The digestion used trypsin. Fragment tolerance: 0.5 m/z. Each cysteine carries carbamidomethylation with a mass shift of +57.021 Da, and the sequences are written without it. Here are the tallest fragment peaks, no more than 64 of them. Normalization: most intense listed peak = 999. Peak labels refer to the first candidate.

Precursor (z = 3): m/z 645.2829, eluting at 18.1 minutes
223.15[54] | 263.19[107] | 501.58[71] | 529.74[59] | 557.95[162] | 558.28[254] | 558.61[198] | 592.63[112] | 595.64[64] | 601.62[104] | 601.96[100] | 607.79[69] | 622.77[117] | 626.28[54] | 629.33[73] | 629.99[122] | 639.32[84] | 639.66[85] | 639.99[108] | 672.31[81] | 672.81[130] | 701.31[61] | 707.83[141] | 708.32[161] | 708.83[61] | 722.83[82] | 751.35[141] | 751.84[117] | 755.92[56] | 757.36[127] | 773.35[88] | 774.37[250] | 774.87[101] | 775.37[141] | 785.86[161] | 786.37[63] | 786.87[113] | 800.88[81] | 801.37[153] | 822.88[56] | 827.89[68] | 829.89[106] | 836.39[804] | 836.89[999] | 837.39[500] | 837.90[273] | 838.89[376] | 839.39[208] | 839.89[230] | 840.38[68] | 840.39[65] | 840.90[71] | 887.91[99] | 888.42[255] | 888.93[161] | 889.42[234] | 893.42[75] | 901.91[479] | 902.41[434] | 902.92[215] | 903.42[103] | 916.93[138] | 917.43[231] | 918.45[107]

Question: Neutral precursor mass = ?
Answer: Taking the proton mass 1.00728 off the m/z and then multiplying by 3 gives 1932.827 Da.

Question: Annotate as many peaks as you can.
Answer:
m/z 836.39: b16 2+
m/z 901.91: b17 2+
m/z 838.89: y15 2+
m/z 888.42: y16 2+
m/z 774.37: y7 or y14 2+
m/z 751.35: b14 2+
m/z 916.93: y17 2+
m/z 263.19: y2
m/z 639.66: precursor-H2O 3+
m/z 722.83: b13 2+
m/z 800.88: b15 2+

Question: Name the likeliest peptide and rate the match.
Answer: TGVEGYHDEDGFHGVAML (near certain, 99%)

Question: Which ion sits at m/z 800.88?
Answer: m/z 800.88 is due to b15 2+, that is, the first 15 residues (TGVEGYHDEDGFHGV), charge 2+.

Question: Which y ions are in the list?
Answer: y2, y15, y16 and y17.